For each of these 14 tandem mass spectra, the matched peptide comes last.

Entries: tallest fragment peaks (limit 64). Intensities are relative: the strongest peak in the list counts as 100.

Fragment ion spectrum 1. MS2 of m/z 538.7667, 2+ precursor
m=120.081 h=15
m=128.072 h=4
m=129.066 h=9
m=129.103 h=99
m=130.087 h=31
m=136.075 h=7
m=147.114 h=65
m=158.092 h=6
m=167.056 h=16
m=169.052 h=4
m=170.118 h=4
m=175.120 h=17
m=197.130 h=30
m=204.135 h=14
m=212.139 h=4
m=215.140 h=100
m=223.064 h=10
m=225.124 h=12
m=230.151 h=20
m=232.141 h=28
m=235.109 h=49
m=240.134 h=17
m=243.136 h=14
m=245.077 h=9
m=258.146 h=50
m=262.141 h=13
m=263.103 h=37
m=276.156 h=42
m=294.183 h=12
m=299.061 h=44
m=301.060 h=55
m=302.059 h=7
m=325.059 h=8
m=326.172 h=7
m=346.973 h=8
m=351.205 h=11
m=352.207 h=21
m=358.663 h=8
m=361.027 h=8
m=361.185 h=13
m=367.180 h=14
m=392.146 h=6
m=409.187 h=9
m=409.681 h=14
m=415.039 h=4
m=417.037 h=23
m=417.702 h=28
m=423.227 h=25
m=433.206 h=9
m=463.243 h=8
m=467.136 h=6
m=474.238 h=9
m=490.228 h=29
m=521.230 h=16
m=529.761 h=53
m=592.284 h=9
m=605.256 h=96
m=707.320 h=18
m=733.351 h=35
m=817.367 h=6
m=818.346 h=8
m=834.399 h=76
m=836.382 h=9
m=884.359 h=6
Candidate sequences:
#1 EITKDEEGR, confident, 99%
Precursor error: +4.0 ppm; Intensity explained: 38%
Interpreted peaks: [(215.14, "a2"), (605.26, "y5"), (834.40, "y7"), (529.76, "parent-H2O^2+"), (733.35, "y6"), (490.23, "y4"), (232.14, "y2"), (417.70, "y7^2+"), (175.12, "y1"), (243.14, "b2"), (367.18, "y6^2+"), (361.19, "y3"), (225.12, "b2-H2O"), (409.19, "y7-NH3^2+"), (358.66, "y6-NH3^2+"), (326.17, "b3-H2O"), (158.09, "y1-NH3"), (817.37, "y7-NH3")]

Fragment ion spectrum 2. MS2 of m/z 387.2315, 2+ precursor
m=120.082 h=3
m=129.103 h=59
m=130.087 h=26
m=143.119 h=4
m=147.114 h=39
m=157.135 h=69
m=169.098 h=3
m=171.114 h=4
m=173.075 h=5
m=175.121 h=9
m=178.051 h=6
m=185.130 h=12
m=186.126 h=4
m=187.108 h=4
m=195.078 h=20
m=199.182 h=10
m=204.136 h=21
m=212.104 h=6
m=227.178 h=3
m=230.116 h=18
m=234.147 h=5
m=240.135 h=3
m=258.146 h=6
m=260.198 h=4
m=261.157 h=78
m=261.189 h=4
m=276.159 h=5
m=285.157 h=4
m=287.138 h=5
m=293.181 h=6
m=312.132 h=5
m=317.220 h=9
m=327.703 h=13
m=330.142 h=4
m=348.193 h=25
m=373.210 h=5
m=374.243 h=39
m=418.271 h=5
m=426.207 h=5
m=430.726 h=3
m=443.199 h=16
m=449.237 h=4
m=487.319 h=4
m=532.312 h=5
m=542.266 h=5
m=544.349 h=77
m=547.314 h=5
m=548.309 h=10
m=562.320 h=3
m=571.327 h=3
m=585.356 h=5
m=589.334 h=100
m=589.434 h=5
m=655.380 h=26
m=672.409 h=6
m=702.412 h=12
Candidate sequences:
#1 TQGLIGGK, confident, 99%
Precursor error: +5.4 ppm; Intensity explained: 51%
Interpreted peaks: [(261.16, "y3"), (544.35, "y6"), (129.10, "y1-H2O"), (147.11, "y1"), (374.24, "y4"), (130.09, "y1-NH3"), (655.38, "y7-NH3"), (204.14, "y2"), (230.12, "b2"), (199.18, "LI-CO internal"), (672.41, "y7"), (212.10, "b2-H2O"), (287.14, "b3"), (187.11, "y2-NH3"), (171.11, "GL internal"), (143.12, "GL-CO internal"), (186.13, "y2-H2O"), (227.18, "LI internal")]

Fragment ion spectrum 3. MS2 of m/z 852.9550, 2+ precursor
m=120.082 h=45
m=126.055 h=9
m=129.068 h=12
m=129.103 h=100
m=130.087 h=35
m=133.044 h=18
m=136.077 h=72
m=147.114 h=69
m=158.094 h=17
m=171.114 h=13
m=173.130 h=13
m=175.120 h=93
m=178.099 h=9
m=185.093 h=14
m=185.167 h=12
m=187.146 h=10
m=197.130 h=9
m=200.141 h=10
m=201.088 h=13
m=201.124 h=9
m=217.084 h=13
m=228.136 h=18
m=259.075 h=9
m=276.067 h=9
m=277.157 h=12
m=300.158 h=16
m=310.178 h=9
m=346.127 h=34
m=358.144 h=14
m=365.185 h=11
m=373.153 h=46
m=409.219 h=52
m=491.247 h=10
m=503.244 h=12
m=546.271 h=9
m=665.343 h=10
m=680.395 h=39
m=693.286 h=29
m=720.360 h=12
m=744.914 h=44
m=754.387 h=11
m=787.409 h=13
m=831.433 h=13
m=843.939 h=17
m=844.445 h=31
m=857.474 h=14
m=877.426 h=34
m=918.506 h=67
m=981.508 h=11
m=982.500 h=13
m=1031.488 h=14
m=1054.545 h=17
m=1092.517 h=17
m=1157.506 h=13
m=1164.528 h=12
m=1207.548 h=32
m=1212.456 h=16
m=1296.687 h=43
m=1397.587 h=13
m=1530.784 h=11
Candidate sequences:
#1 SEELTARPVAIEYAR, fairly confident, 90%
Precursor error: +6.6 ppm; Intensity explained: 42%
Interpreted peaks: [(175.12, "y1"), (136.08, "Y immonium"), (918.51, "y8"), (409.22, "y3"), (744.91, "y13^2+"), (1296.69, "b12"), (680.40, "y12^2+"), (346.13, "b3"), (844.45, "parent-NH3^2+"), (843.94, "parent-H2O^2+"), (1054.55, "b10"), (158.09, "y1-NH3"), (217.08, "b2"), (171.11, "VA internal"), (787.41, "b7"), (1530.78, "b14"), (197.13, "PV internal")]

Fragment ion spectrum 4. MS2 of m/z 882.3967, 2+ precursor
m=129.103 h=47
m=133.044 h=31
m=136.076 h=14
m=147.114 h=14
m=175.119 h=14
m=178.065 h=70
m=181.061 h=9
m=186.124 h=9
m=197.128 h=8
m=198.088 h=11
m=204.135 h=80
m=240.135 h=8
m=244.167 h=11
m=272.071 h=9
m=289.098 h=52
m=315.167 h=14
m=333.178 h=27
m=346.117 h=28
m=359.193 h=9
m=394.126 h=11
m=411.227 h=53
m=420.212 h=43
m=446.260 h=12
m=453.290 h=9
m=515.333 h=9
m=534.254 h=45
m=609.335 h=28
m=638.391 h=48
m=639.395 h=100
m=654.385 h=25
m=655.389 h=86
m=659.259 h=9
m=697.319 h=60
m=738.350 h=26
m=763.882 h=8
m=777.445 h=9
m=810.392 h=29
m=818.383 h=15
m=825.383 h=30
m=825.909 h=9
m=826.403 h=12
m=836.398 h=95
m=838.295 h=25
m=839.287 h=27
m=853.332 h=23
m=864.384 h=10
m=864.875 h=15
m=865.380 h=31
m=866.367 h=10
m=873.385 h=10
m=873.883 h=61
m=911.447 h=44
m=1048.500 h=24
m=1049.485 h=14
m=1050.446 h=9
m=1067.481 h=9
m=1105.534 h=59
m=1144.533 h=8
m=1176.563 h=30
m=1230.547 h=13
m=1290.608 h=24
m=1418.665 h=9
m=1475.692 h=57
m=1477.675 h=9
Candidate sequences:
#1 C[Carbamidomethyl]QGGANAGHTIYNSEGK, confident, 99%
Precursor error: +5.4 ppm; Intensity explained: 52%; Source protein: Adenylosuccinate synthetase, chloroplastic (PURA, Q96529)
Interpreted peaks: [(204.14, "y2"), (873.88, "parent-NH3^2+"), (697.32, "y6"), (1105.53, "y10"), (1475.69, "y15"), (289.10, "b2"), (129.10, "y1-H2O"), (534.25, "y5"), (911.45, "y8"), (420.21, "y4"), (133.04, "a1"), (1176.56, "y11"), (810.39, "y7"), (346.12, "b3"), (333.18, "y3"), (738.35, "y15^2+"), (1290.61, "y12"), (1048.50, "y9"), (853.33, "b9"), (136.08, "Y immonium"), (315.17, "y3-H2O"), (147.11, "y1"), (1230.55, "b12"), (873.39, "parent-H2O^2+"), (1050.45, "b11-NH3"), (272.07, "b2-NH3"), (659.26, "b7"), (1067.48, "b11"), (1418.67, "y14"), (186.12, "y2-H2O")]

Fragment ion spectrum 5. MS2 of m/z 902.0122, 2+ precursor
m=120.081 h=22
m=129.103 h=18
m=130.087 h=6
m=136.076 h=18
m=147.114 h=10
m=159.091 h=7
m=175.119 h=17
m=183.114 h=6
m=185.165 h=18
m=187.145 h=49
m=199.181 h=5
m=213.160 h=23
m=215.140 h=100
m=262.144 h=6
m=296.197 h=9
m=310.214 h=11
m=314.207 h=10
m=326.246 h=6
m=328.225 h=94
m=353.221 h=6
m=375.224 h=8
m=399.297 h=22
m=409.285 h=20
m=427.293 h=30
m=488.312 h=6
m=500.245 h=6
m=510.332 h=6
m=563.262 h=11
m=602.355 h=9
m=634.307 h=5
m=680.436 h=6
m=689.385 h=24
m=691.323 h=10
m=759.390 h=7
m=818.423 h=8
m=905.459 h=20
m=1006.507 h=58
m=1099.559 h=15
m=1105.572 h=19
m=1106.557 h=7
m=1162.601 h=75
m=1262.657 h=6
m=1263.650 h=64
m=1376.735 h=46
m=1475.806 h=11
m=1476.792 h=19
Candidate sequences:
#1 TLLVLTGVTSESNLLDK, confident, 99%
Precursor error: +3.4 ppm; Intensity explained: 82%
Interpreted peaks: [(215.14, "b2"), (328.23, "b3"), (1162.60, "y11"), (1263.65, "y12"), (1006.51, "y9"), (187.15, "a2"), (1376.74, "y13"), (427.29, "b4"), (689.39, "y6"), (213.16, "LV internal"), (399.30, "a4"), (409.29, "b4-H2O"), (905.46, "y8"), (1105.57, "y10"), (129.10, "y1-H2O"), (185.17, "LV-CO internal"), (1475.81, "y14"), (310.21, "b3-H2O"), (314.21, "VLT internal"), (147.11, "y1"), (296.20, "VLT-H2O internal"), (602.36, "y5"), (375.22, "y3"), (818.42, "y7"), (488.31, "y4"), (680.44, "b7-H2O"), (262.14, "y2"), (130.09, "y1-NH3"), (326.25, "LLV internal")]

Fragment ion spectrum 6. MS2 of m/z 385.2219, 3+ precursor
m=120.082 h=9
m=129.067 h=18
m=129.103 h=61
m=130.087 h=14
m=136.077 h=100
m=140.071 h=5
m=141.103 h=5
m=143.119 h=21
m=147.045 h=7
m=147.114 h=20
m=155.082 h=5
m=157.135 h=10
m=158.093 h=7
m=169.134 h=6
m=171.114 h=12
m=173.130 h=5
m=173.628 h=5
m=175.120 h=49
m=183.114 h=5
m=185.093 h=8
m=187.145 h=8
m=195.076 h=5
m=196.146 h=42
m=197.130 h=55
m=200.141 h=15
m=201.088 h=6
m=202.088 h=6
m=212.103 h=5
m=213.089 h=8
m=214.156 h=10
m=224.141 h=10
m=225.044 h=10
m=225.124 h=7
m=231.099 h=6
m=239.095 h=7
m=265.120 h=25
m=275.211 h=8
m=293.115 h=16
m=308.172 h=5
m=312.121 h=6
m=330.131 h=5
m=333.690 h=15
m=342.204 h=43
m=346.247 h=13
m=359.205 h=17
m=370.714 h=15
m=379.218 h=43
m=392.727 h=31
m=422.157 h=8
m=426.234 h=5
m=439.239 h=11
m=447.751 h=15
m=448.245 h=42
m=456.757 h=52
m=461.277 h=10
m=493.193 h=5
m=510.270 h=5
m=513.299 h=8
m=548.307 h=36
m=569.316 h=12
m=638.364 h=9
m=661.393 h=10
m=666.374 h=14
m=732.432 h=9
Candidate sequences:
#1 QIQTPARPSR, confident, 99%
Precursor error: +6.5 ppm; Intensity explained: 35%
Interpreted peaks: [(456.76, "y8^2+"), (175.12, "y1"), (379.22, "parent-H2O^3+"), (342.20, "y6^2+"), (448.25, "y8-NH3^2+"), (392.73, "y7^2+"), (359.21, "y3"), (333.69, "y6-NH3^2+"), (447.75, "y8-H2O^2+"), (666.37, "y6-NH3"), (569.32, "y5-NH3"), (214.16, "a2"), (224.14, "b2-H2O"), (513.30, "y9^2+"), (225.12, "b2-NH3"), (158.09, "y1-NH3")]

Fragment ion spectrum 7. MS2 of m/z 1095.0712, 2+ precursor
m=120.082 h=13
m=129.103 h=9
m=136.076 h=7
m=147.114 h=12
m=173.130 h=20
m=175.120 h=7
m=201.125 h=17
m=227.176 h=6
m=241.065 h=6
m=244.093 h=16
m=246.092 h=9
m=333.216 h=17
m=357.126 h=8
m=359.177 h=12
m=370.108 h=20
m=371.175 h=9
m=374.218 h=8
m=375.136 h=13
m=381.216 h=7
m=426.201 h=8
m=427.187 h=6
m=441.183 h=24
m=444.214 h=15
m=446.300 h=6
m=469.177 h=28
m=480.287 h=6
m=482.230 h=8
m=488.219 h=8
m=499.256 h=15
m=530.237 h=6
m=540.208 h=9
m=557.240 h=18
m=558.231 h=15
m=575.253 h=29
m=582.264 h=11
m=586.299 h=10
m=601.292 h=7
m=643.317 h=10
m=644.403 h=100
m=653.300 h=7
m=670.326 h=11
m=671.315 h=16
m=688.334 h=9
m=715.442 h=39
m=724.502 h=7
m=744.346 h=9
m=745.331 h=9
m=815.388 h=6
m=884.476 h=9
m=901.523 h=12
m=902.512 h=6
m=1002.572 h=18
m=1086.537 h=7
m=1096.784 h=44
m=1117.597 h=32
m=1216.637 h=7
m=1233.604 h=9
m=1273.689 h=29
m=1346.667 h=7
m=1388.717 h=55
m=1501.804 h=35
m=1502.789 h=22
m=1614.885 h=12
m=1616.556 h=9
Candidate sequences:
#1 SIENMLIDGVDTWAPTLSVK, confident, 99%
Precursor error: +8.8 ppm; Intensity explained: 62%
Interpreted peaks: [(644.40, "y6"), (1388.72, "y13"), (715.44, "y7"), (1501.80, "y14"), (1117.60, "y10"), (575.25, "b5"), (1273.69, "y12"), (173.13, "a2"), (1002.57, "y9"), (557.24, "b5-H2O"), (333.22, "y3"), (201.13, "b2"), (671.32, "b6-NH3"), (244.09, "EN internal"), (444.21, "b4"), (558.23, "b5-NH3"), (375.14, "ENM internal"), (901.52, "y8"), (147.11, "y1"), (359.18, "NML internal"), (1614.89, "y15"), (670.33, "b6-H2O"), (688.33, "b6"), (246.09, "NM internal"), (129.10, "y1-H2O"), (426.20, "b4-H2O"), (488.22, "IENM internal"), (357.13, "ENM-H2O internal"), (446.30, "y4"), (227.18, "LI internal"), (427.19, "b4-NH3")]

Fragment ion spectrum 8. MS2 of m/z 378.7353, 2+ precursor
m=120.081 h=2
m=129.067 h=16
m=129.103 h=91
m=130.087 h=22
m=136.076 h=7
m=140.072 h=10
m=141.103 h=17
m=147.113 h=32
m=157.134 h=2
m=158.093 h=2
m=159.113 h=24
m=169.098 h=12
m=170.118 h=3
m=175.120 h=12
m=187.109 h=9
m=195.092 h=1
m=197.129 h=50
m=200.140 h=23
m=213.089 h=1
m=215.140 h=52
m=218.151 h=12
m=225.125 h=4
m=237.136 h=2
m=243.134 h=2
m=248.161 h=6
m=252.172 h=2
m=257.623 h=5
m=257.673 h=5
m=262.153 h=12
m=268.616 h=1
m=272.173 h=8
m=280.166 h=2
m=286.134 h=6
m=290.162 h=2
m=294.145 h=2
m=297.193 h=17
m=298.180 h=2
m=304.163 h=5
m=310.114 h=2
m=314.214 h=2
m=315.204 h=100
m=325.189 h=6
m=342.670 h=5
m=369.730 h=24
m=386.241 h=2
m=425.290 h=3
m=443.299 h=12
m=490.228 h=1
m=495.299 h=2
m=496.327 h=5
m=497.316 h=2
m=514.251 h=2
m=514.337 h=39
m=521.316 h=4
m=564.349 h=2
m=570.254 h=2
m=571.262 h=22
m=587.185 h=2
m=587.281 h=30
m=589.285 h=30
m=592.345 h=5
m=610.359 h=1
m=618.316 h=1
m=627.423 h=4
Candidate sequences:
#1 EIAKPAK, confident, 99%
Precursor error: +2.5 ppm; Intensity explained: 61%
Interpreted peaks: [(315.20, "y3"), (129.10, "y1-H2O"), (215.14, "a2"), (514.34, "y5"), (147.11, "y1"), (369.73, "parent-H2O^2+"), (200.14, "y2-H2O"), (130.09, "y1-NH3"), (297.19, "y3-H2O"), (141.10, "PA-CO internal"), (443.30, "y4"), (169.10, "PA internal"), (218.15, "y2"), (592.35, "b6-H2O"), (257.67, "y5^2+"), (225.13, "b2-H2O"), (627.42, "y6"), (521.32, "b5-H2O"), (425.29, "y4-H2O"), (243.13, "b2"), (314.21, "y6^2+"), (298.18, "y3-NH3"), (610.36, "b6")]

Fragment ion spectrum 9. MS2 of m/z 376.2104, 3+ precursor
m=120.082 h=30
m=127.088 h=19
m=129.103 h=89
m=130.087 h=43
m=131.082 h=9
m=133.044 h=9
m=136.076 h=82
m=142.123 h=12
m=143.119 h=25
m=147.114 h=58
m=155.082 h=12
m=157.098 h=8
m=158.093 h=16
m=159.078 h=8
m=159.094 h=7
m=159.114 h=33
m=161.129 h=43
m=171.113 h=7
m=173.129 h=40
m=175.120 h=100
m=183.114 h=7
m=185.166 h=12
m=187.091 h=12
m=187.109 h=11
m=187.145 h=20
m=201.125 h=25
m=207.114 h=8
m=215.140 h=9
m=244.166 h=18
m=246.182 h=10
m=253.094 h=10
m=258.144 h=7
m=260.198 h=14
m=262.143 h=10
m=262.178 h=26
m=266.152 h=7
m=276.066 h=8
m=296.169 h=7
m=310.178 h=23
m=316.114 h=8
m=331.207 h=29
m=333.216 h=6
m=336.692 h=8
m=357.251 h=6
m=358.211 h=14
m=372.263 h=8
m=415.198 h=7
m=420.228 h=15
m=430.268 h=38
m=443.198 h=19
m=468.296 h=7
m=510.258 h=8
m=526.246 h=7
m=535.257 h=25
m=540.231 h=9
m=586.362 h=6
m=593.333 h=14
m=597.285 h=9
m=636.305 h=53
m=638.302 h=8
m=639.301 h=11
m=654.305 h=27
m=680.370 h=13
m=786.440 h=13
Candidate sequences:
#1 GPSVAEDVKPK, fairly confident, 90%
Precursor error: +5.7 ppm; Intensity explained: 22%
Interpreted peaks: [(129.10, "y1-H2O"), (147.11, "y1"), (130.09, "y1-NH3"), (127.09, "a2"), (244.17, "y2"), (358.21, "y6^2+"), (786.44, "y7"), (155.08, "b2"), (372.26, "y3"), (586.36, "y5")]

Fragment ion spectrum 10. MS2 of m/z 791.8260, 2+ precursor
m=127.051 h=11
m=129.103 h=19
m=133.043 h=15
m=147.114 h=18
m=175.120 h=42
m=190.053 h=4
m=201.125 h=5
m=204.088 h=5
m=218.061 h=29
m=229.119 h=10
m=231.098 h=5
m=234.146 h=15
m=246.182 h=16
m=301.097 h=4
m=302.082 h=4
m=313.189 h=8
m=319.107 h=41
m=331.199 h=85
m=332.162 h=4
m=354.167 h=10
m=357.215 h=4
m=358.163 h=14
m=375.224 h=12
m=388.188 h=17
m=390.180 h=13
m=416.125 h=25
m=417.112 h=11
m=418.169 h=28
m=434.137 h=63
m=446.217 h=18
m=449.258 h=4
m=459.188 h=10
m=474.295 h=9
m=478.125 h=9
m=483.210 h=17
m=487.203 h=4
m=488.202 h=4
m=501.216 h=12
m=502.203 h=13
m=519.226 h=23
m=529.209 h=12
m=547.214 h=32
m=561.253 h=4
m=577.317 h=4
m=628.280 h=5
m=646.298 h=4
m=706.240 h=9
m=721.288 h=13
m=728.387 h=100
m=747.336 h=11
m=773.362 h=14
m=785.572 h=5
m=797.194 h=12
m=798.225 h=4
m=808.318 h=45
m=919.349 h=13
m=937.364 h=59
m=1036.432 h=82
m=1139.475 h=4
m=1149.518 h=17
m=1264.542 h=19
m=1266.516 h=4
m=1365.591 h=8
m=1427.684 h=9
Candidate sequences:
#1 C[Carbamidomethyl]GTDIVESC[Carbamidomethyl]DDPSK, confident, 99%
Precursor error: +5.5 ppm; Intensity explained: 59%
Interpreted peaks: [(331.20, "y3"), (1036.43, "y9"), (434.14, "b4"), (937.36, "y8"), (808.32, "y7"), (319.11, "b3"), (547.21, "b5"), (218.06, "b2"), (416.13, "b4-H2O"), (519.23, "a5"), (1264.54, "y11"), (129.10, "y1-H2O"), (147.11, "y1"), (1149.52, "y10"), (234.15, "y2"), (133.04, "a1"), (721.29, "y6"), (919.35, "y8-H2O"), (529.21, "b5-H2O"), (229.12, "DI internal"), (478.13, "SC[Carbamidomethyl]DD internal"), (1365.59, "y12"), (313.19, "y3-H2O"), (201.13, "DI-CO internal"), (628.28, "b6-H2O"), (301.10, "b3-H2O"), (561.25, "y5"), (646.30, "b6")]

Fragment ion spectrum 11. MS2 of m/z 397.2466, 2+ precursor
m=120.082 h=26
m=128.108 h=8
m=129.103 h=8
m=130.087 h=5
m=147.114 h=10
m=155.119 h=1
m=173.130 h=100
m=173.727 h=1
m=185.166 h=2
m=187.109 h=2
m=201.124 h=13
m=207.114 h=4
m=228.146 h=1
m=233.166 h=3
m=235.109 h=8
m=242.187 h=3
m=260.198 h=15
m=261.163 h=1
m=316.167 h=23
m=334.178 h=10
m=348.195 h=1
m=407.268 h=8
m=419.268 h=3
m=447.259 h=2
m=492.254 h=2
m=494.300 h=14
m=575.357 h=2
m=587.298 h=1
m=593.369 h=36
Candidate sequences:
#1 SIVSFLK, confident, 99%
Precursor error: +5.2 ppm; Intensity explained: 94%
Interpreted peaks: [(173.13, "a2"), (593.37, "y5"), (120.08, "F immonium"), (316.17, "VSF-H2O internal"), (260.20, "y2"), (494.30, "y4"), (201.12, "b2"), (147.11, "y1"), (334.18, "VSF internal"), (407.27, "y3"), (129.10, "y1-H2O"), (235.11, "SF internal"), (130.09, "y1-NH3"), (207.11, "SF-CO internal"), (233.17, "FL-CO internal"), (242.19, "y2-H2O"), (575.36, "y5-H2O"), (447.26, "IVSF internal"), (187.11, "VS internal"), (348.20, "SFL internal"), (261.16, "FL internal")]

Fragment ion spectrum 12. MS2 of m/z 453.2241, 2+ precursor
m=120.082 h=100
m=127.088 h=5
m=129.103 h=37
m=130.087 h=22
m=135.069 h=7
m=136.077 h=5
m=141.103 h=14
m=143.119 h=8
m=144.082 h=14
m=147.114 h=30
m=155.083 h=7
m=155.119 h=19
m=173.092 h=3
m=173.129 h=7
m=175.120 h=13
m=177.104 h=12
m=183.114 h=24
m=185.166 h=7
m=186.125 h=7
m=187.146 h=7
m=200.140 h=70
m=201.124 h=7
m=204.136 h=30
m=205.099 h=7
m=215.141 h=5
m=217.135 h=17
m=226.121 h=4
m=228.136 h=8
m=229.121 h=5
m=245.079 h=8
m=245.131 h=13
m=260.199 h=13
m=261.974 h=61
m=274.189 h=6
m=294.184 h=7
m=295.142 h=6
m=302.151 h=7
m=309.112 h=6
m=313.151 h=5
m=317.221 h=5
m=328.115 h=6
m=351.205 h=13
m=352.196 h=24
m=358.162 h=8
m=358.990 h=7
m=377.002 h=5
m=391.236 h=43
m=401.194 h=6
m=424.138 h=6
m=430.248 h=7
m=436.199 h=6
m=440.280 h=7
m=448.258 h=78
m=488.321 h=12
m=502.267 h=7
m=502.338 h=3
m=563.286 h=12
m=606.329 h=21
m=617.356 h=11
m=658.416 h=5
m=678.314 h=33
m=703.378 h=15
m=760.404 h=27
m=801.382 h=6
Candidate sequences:
#1 NIDDPFGK, confident, 99%
Precursor error: +5.1 ppm; Intensity explained: 46%
Interpreted peaks: [(120.08, "F immonium"), (448.26, "y4"), (200.14, "a2"), (129.10, "y1-H2O"), (678.31, "y6"), (147.11, "y1"), (204.14, "y2"), (130.09, "y1-NH3"), (351.21, "y3"), (563.29, "y5"), (228.14, "b2"), (186.13, "y2-H2O"), (430.25, "y4-H2O"), (302.15, "PFG internal"), (328.12, "DDP internal")]

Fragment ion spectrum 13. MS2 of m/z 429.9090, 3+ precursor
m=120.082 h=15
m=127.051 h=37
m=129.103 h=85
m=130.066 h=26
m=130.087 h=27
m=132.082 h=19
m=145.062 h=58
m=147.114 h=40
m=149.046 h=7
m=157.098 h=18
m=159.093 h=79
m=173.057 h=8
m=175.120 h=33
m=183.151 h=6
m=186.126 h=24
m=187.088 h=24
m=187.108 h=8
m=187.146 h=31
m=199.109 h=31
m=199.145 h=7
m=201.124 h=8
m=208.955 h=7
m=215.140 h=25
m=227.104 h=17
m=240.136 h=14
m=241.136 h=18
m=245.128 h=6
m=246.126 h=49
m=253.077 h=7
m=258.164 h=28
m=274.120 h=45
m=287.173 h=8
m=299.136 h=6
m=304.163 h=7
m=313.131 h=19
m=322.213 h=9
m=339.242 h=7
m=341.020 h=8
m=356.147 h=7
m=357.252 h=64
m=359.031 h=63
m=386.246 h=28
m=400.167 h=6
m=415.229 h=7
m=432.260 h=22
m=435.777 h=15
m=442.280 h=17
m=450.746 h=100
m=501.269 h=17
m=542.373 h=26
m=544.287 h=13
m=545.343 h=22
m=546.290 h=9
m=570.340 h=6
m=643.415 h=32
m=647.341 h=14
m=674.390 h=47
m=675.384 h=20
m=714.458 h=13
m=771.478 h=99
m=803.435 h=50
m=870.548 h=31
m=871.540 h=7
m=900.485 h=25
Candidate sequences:
#1 SGSWVGATGKPLK, confident, 99%
Precursor error: +5.3 ppm; Intensity explained: 41%
Interpreted peaks: [(771.48, "y8"), (129.10, "y1-H2O"), (159.09, "W immonium"), (357.25, "y3"), (145.06, "b2"), (147.11, "y1"), (127.05, "b2-H2O"), (643.42, "y6"), (870.55, "y9"), (386.25, "y8^2+"), (130.09, "y1-NH3"), (542.37, "y5"), (435.78, "y9^2+"), (714.46, "y7"), (322.21, "y6^2+"), (287.17, "TGK internal"), (339.24, "y3-H2O"), (400.17, "b4-H2O")]

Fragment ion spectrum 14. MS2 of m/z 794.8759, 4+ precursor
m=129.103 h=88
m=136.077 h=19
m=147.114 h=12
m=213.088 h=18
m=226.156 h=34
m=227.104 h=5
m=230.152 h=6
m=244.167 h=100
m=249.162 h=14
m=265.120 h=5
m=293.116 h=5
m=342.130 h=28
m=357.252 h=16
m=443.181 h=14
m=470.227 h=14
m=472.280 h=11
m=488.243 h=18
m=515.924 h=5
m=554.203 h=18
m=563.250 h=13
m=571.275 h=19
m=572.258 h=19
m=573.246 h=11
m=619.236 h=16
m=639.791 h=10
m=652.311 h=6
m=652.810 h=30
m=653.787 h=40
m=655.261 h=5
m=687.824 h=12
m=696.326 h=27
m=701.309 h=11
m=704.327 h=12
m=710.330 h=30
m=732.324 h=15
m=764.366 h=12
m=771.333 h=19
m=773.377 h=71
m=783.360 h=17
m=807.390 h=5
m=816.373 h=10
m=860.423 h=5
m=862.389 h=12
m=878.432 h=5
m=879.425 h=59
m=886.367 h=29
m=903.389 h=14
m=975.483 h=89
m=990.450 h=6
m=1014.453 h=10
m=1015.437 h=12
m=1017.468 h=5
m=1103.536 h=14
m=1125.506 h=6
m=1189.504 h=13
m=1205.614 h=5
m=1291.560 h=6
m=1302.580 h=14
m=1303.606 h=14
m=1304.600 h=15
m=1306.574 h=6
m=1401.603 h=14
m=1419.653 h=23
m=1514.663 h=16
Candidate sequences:
#1 KPEDWDDKEYIPDPEDTKPAGYDDIPK, confident, 99%
Precursor error: +7.4 ppm; Intensity explained: 73%
Interpreted peaks: [(244.17, "y2"), (975.48, "y9"), (129.10, "y1-H2O"), (773.38, "y14^2+"), (879.43, "y16^2+"), (653.79, "b10^2+"), (226.16, "b2"), (710.33, "b11^2+"), (886.37, "b7"), (342.13, "PED internal"), (1419.65, "b11"), (771.33, "b6"), (572.26, "b9^2+"), (571.28, "PEDTK internal"), (136.08, "Y immonium"), (213.09, "PD internal"), (488.24, "y9^2+"), (619.24, "PAGYDD internal"), (357.25, "y3"), (1401.60, "b24-H2O^2+"), (443.18, "PEDT internal"), (470.23, "b4"), (563.25, "b9-H2O^2+"), (764.37, "y20^3+"), (147.11, "y1"), (472.28, "y4"), (816.37, "b13^2+"), (1014.45, "b8"), (230.15, "TK internal"), (1306.57, "b10"), (1125.51, "b9-H2O"), (293.12, "EY internal"), (860.42, "y8-H2O"), (515.92, "y14^3+"), (227.10, "b4-NH3^2+"), (807.39, "y7"), (878.43, "y8"), (655.26, "PDPEDT internal"), (265.12, "EY-CO internal")]

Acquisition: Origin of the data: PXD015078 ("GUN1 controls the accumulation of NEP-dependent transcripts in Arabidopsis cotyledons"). The analysed material came from Arabidopsis thaliana. The digest was prepared with trypsin. The measurements were made on Q Exactive.